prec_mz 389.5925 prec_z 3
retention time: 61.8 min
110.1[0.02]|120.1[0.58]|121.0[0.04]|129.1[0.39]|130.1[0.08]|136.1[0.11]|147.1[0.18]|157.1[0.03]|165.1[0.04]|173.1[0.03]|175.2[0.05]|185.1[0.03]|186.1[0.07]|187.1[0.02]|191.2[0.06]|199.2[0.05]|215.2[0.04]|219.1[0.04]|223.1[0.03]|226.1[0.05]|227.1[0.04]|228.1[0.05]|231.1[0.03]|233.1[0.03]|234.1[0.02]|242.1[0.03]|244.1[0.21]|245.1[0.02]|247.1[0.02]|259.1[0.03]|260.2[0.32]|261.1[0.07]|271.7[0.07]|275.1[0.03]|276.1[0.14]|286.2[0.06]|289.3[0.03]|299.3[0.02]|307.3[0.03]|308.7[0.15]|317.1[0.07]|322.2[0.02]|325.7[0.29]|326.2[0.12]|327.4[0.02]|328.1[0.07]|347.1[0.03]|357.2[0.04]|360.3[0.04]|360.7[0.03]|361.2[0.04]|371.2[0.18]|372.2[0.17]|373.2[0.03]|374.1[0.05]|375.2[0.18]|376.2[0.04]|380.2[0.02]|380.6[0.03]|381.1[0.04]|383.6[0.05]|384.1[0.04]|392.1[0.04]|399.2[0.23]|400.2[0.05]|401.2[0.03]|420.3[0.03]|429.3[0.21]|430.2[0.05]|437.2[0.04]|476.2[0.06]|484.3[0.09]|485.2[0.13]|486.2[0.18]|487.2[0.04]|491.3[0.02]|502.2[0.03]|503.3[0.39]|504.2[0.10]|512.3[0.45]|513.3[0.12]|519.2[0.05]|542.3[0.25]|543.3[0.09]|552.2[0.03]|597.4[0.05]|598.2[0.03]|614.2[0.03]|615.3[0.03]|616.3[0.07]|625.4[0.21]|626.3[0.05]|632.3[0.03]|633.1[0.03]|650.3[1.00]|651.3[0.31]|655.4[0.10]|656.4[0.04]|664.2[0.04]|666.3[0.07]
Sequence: RELILLGKPK (almost certain, 99%)
Mods: none
Molecular formula: C54H99N15O13
Share of listed intensity explained: 34%
Cleavages seen: 8 of 9
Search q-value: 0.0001
Protein: Transcription factor A, mitochondrial (Tfam, P40630)
Peak assignments: 129.1 a1+ or y1-H2O+; 147.1 y1+; 244.1 y2+; 286.2 b2+; 308.7 b8+++; 371.2 a3+; 372.2 y3+; 373.2 y3+ isotope; 399.2 b3+; 400.2 b3+ isotope; 429.3 y4+; 430.2 y4+ isotope; 484.3 a4+; 512.3 b4+; 513.3 b4+ isotope; 542.3 y5+; 543.3 y5+ isotope; 625.4 b5+; 626.3 b5+ isotope; 655.4 y6+; 656.4 y6+ isotope

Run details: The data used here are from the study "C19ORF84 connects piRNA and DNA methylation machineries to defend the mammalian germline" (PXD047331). The biological material was derived from Mus musculus. The peptides result from digestion with trypsin. MS2 spectra: HCD, acquired on Orbitrap Fusion Lumos. Low-resolution MS/MS; allow 0.5 m/z on fragment masses.